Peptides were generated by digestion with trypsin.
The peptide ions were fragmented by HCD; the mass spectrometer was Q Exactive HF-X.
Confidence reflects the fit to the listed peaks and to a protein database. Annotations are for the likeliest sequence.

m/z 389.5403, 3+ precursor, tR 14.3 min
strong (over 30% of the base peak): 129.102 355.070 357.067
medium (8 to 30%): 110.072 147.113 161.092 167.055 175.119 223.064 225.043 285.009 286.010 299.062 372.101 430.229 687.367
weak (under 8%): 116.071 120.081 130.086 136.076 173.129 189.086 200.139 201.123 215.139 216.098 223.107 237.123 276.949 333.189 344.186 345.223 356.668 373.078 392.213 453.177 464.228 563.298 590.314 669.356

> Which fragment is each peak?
{"y1-H2O": 129.10, "y1-NH3": 130.09, "Imm-Y": 136.08, "y1": 147.11, "y3²⁺": 161.09, "b2": 189.09, "y7²⁺": 344.19, "y4": 392.21, "y6": 590.31, "y7-H2O": 669.36, "y7": 687.37}

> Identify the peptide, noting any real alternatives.
TSYKPPTASSK
Assignment confidence: secure

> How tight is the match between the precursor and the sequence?
Theory gives m/z 389.5399; the error is then +1.0 ppm.

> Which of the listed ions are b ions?
b2.

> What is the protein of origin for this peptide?
Polynucleotide 5'-hydroxyl-kinase GRC3 (A0A0F7SU13), residues 129 to 139.